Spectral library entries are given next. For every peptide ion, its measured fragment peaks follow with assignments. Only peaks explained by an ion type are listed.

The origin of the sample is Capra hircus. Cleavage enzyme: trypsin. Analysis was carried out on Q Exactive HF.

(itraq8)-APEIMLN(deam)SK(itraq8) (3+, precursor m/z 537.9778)
104.053;52% (immonium M)
199.108;5% (int(PE-28))
227.102;14% (int(PE))
305.208;13% (intact tag)
348.251;6% (a1)
376.246;100% (b1)
451.314;16% (y1)
574.351;9% (a3)
602.341;83% (b3)
653.372;27% (y3)
687.428;11% (a4)
715.428;40% (b4)
766.455;10% (y4)
846.471;9% (b5)
Match confidence: fairly high

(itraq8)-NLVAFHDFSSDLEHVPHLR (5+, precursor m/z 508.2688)
102.055;5% (immonium E)
110.071;100% (immonium H)
175.119;17% (y1)
235.120;15% (int(PH))
249.099;4% (int(EH-18))
253.093;12% (int(HD))
267.107;5% (int(EH))
285.134;6% (int(FH))
288.203;6% (y2)
379.723;5% (y6^2+)
400.161;5% (int(FHD))
419.252;52% (b1)
425.263;5% (y3)
471.197;5% (int(AFHD))
504.344;5% (a2)
505.287;7% (y4-17)
522.315;79% (y4)
532.334;16% (b2)
621.384;16% (y5)
758.444;9% (y6)
887.484;5% (y7)
Match confidence: high

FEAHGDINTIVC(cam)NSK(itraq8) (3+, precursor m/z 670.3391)
110.071;82% (immonium H)
133.043;74% (immonium C(cam))
209.103;19% (int(AH))
249.123;20% (a2)
275.081;22% (int(C(cam)N))
277.118;21% (b2)
310.114;26% (int(HGD))
381.152;28% (int(AHGD))
451.314;74% (y1)
457.219;33% (a4)
484.216;20% (b9-18^2+)
485.214;44% (b4)
538.345;76% (y2)
542.236;17% (b5)
635.364;25% (y3-17)
652.390;61% (y3)
657.263;100% (b6)
742.352;28% (a7)
770.347;72% (b7)
795.393;22% (y4-17)
812.420;54% (y4)
884.389;78% (b8)
911.487;34% (y5)
967.427;89% (b9-18)
985.438;56% (b9)
Match confidence: high

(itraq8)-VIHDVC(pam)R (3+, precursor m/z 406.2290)
110.071;100% (immonium H)
112.087;3% (immonium R-17)
158.092;3% (y1-17)
175.119;13% (y1)
251.150;4% (int(IH))
253.093;12% (int(HD))
332.139;11% (y2-17)
349.165;5% (y2)
350.663;10% (y5^2+)
352.162;4% (int(HDV))
385.227;3% (b4^2+)
448.234;24% (y3)
517.360;9% (b2)
546.236;3% (y4-17)
563.261;33% (y4)
700.319;12% (y5)
813.401;2% (y6)
Match confidence: fairly high